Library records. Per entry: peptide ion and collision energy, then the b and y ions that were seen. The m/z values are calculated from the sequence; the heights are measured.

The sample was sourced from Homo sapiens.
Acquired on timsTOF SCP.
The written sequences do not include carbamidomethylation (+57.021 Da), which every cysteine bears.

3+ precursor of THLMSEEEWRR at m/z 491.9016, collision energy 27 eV
239.114 19 b2
323.675 25 y4++
352.198 32 b3
388.196 39 y5++
483.238 9 b4
496.233 29 y7++
561.753 74 y8++
618.296 100 y9++
646.342 14 y4
686.825 26 y10++
828.356 19 b7
904.427 25 y6
957.398 16 b8
991.459 20 y7

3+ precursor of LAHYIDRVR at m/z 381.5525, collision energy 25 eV
215.648 100 y3++
274.187 55 y2
329.703 75 y5++
411.235 98 y6++
430.288 76 y3
479.764 97 y7++
515.283 81 y8++
545.315 91 y4
658.399 56 y5
713.362 62 b6
821.463 62 y6

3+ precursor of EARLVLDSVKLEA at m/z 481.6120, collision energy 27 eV
357.188 45 b3
399.229 33 b7++
460.277 68 y4
470.272 90 b4
559.345 57 y5
569.341 91 b5
646.377 56 y6
657.393 39 y12++
677.390 100 b12++
682.425 78 b6
761.404 44 y7
797.452 21 b7
874.488 43 y8
884.484 60 b8
983.552 6 b9

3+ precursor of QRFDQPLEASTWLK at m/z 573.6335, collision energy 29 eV
338.164 100 b5++
386.690 78 b6++
443.233 78 b7++
446.276 49 y3
522.790 84 y9++
547.324 54 y4
634.356 98 y5
675.321 21 b5
705.393 57 y6
834.436 18 y7
947.520 46 y8

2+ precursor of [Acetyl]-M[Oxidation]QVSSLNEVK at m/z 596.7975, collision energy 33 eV
318.112 39 b2
489.267 33 y4
602.351 53 y5
689.383 26 y6
776.415 100 y7
875.483 36 y8
1003.542 37 y9

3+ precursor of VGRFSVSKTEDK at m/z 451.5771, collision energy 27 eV
262.140 70 y2
313.198 15 b3
447.232 25 y8++
481.775 89 b9++
492.230 57 y4
546.296 63 b10++
547.299 56 b5
603.809 73 b11++
620.325 88 y5
627.328 100 y11++
646.367 55 b6
707.357 41 y6
733.399 53 b7
861.494 35 b8
893.457 47 y8

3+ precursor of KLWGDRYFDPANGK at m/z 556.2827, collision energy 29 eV
242.186 32 b2
301.151 36 y6++
318.177 23 y3
374.685 32 y7++
378.711 35 b6++
389.214 25 y4
428.266 24 b3
460.243 14 b7++
485.287 21 b4
486.267 83 y5
534.267 53 y9++
591.291 43 b9++
591.781 32 y10++
600.314 23 b5
601.294 21 y6
620.291 54 y11++
639.817 41 b10++
675.336 35 b11++
713.331 100 y12++
732.357 36 b12++
748.362 10 y7
756.415 14 b6
760.868 63 b13++
769.873 76 y13++
911.426 12 y8
1067.527 26 y9

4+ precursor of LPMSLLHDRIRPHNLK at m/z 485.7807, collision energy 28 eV
260.197 56 y2
574.836 75 y9++
699.907 79 y11++
756.450 57 y12++
764.453 72 y6
799.966 100 y13++
865.486 82 y14++
1033.638 9 y8

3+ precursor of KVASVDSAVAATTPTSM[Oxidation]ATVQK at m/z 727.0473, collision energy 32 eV
344.187 19 b7++
374.240 24 y3
379.706 70 b8++
429.240 14 b9++
464.759 58 b10++
485.308 50 b5
489.750 100 y9++
500.277 38 b11++
540.274 48 y10++
550.801 69 b12++
590.798 56 y11++
601.325 10 b13++
626.316 59 y12++
687.367 25 b7
758.404 42 b8
780.392 24 y7
857.473 4 b9
881.440 12 y8
903.451 41 b19++
928.510 30 b10
978.492 54 y9
999.547 38 b11
1079.540 23 y10
1100.595 18 b12
1180.588 42 y11
1201.642 19 b13
1251.625 33 y12
1322.662 24 y13

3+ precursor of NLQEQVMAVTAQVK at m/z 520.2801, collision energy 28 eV
356.193 69 b3
374.240 57 y3
445.277 52 y4
485.235 50 b4
546.325 93 y5
613.294 47 b5
645.393 53 y6
712.362 62 b6
716.430 76 y7
722.895 100 y13++
843.403 38 b7
847.471 41 y8
914.440 39 b8
946.539 60 y9

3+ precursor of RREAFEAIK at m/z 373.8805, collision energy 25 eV
260.197 52 y2
330.682 31 b5++
395.204 100 b6++
404.216 33 y7++
430.722 54 b7++
442.252 38 b3
487.264 52 b8++
513.289 30 b4
660.358 13 b5
678.382 27 y6
789.400 31 b6
860.437 29 b7

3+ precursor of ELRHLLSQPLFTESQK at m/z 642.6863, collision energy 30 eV
325.193 56 b5++
362.203 43 y3
381.735 79 b6++
399.235 49 b3
425.251 50 b7++
475.253 100 y8++
489.280 52 b8++
491.246 48 y4
536.294 42 b4
537.806 76 b9++
539.282 4 y9++
592.294 32 y5
594.348 79 b10++
649.378 53 b5
667.883 74 b11++
739.362 91 y6
762.462 52 b6
826.444 61 b14++
849.494 30 b7
852.446 35 y7
949.499 52 y8
977.553 37 b8
1077.557 33 y9
1164.589 23 y10
1187.690 15 b10

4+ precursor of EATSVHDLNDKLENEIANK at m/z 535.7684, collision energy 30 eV
302.135 90 b3
332.193 84 y3
445.277 89 y4
529.796 100 y9++
625.294 90 b6
817.405 99 y7
930.489 58 y8